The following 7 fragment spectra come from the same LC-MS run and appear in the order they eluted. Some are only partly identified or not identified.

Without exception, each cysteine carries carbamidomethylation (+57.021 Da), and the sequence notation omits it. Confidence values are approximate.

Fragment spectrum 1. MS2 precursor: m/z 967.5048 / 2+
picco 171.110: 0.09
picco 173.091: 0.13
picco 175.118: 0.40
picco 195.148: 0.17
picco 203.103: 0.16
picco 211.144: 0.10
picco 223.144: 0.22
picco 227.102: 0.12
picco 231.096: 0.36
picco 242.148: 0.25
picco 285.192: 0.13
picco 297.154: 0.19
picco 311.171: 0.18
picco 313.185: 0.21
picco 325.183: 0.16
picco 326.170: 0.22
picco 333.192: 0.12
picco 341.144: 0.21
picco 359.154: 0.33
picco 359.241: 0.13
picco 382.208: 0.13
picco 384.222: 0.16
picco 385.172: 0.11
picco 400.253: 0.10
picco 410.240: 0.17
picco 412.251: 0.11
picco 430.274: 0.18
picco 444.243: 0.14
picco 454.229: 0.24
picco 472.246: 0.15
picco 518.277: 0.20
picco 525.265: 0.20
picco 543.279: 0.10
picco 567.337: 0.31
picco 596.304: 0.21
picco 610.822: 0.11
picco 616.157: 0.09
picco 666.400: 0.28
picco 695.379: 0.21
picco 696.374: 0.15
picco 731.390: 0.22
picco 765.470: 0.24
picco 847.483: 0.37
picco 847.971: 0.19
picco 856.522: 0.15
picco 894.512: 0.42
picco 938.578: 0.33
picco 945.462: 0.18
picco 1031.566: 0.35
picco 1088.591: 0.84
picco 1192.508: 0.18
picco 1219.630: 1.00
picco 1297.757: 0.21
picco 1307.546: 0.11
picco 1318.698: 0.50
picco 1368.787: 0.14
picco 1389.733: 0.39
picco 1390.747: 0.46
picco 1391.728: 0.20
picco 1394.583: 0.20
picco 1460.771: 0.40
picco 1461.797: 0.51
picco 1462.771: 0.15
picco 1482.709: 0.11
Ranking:
1. TEAGLAAVMGHEVVHALAR as its M+2 isotope 99%
Elemental formula: C83H138N26O25S; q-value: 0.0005; Precursor neutral mass: 1932.995 Da (M+2 peak)
Fragment assignments:
175.118 y1
359.241 y3
430.274 y4
567.337 y5
666.400 y6
765.470 y7
894.512 y8
1031.566 y9
1088.591 y10
1219.630 y11
1318.698 y12
1389.733 y13
1460.771 y14
231.096 b2
359.154 b4
543.279 b6
341.144 b4-H2O
454.229 b5-H2O
525.265 b6-H2O
596.304 b7-H2O
203.103 a2
171.110 int. GL
242.148 int. AGL
313.185 int. AGLA
1390.747 y13 M+1

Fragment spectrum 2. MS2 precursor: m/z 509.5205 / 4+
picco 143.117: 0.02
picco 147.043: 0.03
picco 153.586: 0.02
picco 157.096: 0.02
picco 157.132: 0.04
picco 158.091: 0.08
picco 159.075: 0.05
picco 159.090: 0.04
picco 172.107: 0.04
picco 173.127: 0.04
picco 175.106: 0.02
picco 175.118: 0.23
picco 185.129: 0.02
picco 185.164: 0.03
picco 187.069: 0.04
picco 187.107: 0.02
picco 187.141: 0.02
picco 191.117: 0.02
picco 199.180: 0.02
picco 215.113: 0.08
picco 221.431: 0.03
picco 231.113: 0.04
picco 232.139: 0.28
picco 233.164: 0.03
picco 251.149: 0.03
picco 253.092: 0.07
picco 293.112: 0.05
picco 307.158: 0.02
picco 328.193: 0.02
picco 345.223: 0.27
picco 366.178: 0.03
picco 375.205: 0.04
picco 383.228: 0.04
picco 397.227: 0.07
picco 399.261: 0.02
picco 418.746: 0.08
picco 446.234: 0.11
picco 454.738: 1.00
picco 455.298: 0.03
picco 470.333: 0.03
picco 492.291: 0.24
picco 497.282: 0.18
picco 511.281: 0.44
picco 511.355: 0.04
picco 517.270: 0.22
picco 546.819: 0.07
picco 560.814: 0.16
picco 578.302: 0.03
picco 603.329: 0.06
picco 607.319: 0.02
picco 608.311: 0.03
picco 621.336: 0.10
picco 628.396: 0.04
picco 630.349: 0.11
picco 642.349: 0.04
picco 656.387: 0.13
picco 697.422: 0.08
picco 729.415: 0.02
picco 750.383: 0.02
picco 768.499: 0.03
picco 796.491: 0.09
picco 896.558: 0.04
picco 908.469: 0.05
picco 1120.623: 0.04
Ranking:
1. AFRPAIHDLVYEEFLGR as its M+2 isotope 99%
Elemental formula: C95H141N25O25; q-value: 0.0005; Precursor neutral mass: 2034.053 Da (M+2 peak)
Fragment assignments:
175.118 y1
232.139 y2
345.223 y3
492.291 y4
621.336 y5
750.383 y6
656.387 b6
397.227 b7++
908.469 b8
454.738 b8++
511.281 b9++
1120.623 b10
560.814 b10++
642.349 b11++
158.091 y1-NH3
215.113 y2-NH3
328.193 y3-NH3
603.329 y5-H2O
191.117 a2
157.132 int. AI-CO
185.129 int. AI
251.149 int. IH
253.092 int. HD
293.112 int. YE
366.178 int. IHD

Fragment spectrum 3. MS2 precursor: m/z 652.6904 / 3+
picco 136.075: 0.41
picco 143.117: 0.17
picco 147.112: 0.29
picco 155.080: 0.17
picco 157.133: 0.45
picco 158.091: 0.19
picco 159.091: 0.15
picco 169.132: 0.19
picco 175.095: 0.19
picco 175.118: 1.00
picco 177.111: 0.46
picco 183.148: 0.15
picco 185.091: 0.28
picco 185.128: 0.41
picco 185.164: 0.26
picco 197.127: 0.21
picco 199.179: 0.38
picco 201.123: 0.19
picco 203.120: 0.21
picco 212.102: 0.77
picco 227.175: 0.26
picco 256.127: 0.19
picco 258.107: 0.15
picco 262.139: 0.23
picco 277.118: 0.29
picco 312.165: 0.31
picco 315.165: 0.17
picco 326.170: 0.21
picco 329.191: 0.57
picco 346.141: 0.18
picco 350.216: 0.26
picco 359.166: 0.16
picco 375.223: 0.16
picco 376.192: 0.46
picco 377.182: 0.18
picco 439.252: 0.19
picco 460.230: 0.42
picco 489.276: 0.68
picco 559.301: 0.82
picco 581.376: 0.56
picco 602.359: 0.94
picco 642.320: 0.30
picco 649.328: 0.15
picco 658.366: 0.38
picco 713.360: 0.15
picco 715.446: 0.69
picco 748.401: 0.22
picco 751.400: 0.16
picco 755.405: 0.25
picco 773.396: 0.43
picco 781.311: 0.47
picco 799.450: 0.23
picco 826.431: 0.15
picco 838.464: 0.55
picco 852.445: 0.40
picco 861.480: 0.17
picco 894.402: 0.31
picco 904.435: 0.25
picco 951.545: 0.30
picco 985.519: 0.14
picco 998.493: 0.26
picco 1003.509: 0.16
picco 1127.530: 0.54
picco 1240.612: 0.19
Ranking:
1. ILHDYLAGDEIIILSNR as its M+1 isotope 99%
Elemental formula: C88H143N23O27; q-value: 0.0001; Precursor neutral mass: 1955.049 Da (M+1 peak)
Fragment assignments:
175.118 y1
376.192 y3
489.276 y4
602.359 y5
715.446 y6
227.175 b2
642.320 b5
755.405 b6
998.493 b9
1127.530 b10
1240.612 b11
158.091 y1-NH3
359.166 y3-NH3
199.179 a2
315.165 int. LSN
136.075 Y immonium

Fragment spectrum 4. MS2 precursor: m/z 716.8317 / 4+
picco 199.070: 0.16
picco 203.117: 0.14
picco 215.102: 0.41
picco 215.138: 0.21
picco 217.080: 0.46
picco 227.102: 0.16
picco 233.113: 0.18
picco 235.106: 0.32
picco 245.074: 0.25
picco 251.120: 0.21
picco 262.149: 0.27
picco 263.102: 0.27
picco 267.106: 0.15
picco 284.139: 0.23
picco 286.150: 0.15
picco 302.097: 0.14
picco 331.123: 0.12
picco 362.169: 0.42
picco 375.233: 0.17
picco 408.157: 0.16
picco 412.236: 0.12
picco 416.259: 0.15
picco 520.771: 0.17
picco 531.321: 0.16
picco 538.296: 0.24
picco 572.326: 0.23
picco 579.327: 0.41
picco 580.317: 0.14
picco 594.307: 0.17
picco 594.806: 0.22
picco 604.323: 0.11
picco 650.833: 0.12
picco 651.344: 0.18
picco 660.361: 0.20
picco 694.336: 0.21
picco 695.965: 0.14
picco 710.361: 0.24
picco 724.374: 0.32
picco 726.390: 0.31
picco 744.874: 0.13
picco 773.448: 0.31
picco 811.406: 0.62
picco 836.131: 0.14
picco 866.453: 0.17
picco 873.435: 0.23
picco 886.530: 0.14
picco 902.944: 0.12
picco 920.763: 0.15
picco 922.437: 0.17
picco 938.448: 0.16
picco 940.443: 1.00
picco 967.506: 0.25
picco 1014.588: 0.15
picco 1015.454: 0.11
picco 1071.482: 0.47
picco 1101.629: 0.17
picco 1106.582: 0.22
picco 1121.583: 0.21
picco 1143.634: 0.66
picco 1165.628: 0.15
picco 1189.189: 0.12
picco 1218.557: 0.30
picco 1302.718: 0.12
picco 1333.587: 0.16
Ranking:
1. DEPWKM[Oxidation]TGSSLPEHETFFFYLQR as its M+3 isotope 65%
2. DEPW[Oxidation]KMTGSSLPEHETFFFYLQR as its M+3 isotope 10%
Precursor neutral mass: 2863.298 Da (M+3 peak)
Fragment assignments (top candidate):
416.259 y3
579.327 y4
726.390 y5
1121.583 y8
694.336 y10++
245.074 b2
286.150 y2-NH3
217.080 a2

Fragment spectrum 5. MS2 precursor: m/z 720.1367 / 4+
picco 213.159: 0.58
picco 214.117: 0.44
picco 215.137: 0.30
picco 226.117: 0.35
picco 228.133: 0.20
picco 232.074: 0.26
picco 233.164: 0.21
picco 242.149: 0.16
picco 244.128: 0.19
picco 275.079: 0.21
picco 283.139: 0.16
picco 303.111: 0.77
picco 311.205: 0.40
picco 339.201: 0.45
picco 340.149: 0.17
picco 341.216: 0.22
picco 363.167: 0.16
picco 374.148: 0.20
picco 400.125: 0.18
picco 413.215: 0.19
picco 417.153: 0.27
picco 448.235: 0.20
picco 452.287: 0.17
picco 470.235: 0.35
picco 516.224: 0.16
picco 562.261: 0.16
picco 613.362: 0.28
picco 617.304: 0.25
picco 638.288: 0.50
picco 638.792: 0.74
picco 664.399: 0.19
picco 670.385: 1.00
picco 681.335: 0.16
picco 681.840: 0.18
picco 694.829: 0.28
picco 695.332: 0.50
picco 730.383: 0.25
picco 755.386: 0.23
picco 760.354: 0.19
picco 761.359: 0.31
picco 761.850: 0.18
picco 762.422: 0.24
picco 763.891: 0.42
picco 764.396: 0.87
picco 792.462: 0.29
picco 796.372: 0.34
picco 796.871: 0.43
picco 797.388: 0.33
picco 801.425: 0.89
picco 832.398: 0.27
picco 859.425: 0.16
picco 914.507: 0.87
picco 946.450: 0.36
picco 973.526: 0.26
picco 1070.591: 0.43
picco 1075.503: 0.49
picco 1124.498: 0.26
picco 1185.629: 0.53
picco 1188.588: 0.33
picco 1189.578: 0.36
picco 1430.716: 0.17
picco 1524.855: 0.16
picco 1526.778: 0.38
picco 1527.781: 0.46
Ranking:
1. LVQAYEQVHIGDPLKDGVLMGPLIDR as its M+1 isotope 90%
Elemental formula: C129H210N34O38S; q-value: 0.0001; Precursor neutral mass: 2876.518 Da (M+1 peak)
Fragment assignments:
613.362 y5
670.385 y6
801.425 y7
914.507 y8
1070.591 y10
1185.629 y11
762.422 y14++
973.526 y18++
213.159 b2
341.216 b3
755.386 b21+++
363.167 int. QAY

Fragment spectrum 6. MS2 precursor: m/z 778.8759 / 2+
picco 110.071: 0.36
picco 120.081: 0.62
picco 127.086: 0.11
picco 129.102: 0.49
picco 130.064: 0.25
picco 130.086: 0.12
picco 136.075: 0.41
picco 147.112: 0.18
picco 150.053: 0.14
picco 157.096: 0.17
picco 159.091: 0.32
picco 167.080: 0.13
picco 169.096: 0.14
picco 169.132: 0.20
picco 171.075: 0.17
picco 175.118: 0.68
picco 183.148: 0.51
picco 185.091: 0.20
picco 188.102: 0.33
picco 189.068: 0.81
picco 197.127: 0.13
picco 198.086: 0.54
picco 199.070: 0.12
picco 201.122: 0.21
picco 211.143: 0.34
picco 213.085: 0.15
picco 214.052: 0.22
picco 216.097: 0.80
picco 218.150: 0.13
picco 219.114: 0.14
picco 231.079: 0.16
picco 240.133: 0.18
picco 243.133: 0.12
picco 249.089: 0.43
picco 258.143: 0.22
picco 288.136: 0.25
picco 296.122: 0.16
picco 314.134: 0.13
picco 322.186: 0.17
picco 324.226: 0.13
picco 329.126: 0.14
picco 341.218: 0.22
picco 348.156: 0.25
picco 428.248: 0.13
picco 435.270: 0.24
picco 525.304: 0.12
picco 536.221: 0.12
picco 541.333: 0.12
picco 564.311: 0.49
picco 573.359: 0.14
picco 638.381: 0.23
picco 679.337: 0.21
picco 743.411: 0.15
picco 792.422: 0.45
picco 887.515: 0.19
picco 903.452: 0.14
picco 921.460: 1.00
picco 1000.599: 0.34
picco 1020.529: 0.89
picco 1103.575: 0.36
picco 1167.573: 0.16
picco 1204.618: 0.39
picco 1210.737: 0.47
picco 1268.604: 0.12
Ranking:
1. MGVTM[Oxidation]VELDELFR as its M+1 isotope 99%
Elemental formula: C67H110N16O22S2; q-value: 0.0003; Precursor neutral mass: 1555.737 Da (M+1 peak)
Fragment assignments:
175.118 y1
322.186 y2
435.270 y3
564.311 y4
679.337 y5
792.422 y6
921.460 y7
1020.529 y8
1167.573 y9
1268.604 y10
189.068 b2
288.136 b3
536.221 b5
903.452 y7-H2O
1103.575 y9-CH4SO
1204.618 y10-CH4SO
240.133 int. GVT-H2O
258.143 int. GVT
348.156 int. VTM[Oxidation]
120.081 F immonium

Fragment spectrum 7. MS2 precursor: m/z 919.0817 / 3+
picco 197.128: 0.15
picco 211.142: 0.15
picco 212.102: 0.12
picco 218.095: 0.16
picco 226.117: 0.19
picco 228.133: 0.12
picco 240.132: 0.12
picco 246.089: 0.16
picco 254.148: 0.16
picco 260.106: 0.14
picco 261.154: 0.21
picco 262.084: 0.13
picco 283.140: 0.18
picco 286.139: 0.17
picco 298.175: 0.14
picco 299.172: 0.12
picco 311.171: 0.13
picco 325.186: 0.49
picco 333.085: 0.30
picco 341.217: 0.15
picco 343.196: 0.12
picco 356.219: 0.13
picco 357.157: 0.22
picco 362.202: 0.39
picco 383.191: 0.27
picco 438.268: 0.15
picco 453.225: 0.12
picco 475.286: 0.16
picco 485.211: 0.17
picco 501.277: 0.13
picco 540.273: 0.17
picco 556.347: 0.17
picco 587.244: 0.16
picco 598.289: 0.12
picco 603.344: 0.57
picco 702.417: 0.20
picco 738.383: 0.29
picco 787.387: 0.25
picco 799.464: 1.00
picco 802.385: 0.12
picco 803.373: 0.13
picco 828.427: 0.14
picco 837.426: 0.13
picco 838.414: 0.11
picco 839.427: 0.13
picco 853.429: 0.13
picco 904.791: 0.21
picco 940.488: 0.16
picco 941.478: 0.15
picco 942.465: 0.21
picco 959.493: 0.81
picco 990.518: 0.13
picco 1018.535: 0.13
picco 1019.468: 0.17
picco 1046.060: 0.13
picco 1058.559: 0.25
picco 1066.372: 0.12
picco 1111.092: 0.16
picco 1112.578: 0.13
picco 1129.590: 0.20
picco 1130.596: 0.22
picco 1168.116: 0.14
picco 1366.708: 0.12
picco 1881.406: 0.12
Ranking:
1. GDLPLSCEFCGDCLAVCPVGAITNK as its M+2 isotope 99%
Elemental formula: C115H185N31O39S4; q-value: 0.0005; Precursor neutral mass: 2754.223 Da (M+2 peak)
Fragment assignments:
261.154 y2
362.202 y3
475.286 y4
603.344 y6
702.417 y7
799.464 y8
959.493 y9
1058.559 y10
1129.590 y11
286.139 b3
383.191 b4
343.196 y7-NH3++
941.478 y9-H2O
942.465 y9-NH3
1112.578 y11-NH3
228.133 int. VGA
254.148 int. PVG
298.175 int. PLS
325.186 int. PVGA
333.085 int. CGD
341.217 int. VGAI
357.157 int. VCP
438.268 int. PVGAI
587.244 int. PLSCE
1130.596 y11 M+1

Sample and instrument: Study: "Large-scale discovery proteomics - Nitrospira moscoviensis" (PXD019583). The sample derives from Nitrospira moscoviensis. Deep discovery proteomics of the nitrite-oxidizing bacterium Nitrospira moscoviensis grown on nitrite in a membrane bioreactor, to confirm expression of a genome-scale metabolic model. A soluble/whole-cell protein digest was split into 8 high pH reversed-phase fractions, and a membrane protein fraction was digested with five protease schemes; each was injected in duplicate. Digested with trypsin. MS used: Q Exactive.